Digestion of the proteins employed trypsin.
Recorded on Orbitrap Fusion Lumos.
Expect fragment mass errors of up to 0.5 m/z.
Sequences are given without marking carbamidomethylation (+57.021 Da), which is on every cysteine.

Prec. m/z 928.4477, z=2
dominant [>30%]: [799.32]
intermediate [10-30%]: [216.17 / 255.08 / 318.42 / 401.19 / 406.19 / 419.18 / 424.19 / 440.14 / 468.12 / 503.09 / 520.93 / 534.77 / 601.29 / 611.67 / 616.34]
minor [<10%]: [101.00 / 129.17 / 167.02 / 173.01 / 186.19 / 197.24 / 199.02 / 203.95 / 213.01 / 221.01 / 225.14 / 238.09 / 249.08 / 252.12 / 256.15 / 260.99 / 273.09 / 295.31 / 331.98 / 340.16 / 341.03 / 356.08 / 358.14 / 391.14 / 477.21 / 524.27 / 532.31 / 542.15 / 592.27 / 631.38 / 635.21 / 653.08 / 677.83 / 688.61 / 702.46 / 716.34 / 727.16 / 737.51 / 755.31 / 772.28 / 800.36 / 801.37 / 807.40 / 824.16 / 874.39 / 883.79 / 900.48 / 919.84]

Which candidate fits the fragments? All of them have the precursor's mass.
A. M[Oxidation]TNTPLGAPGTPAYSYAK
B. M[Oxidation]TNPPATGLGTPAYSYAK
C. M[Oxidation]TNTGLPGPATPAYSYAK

Candidate C. Series b and y, matched ions: 7 for A, 6 for B and 9 for C.

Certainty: 99%
Peaks accounted for:
221.01	a2
249.08	b2
468.12	y4
503.09	b5-H2O
520.93	b5
534.77	y10 2+
611.67	y12 2+
616.34	b6-H2O
631.38	y5
799.32	y7
800.36	y7 iso1
900.48	y8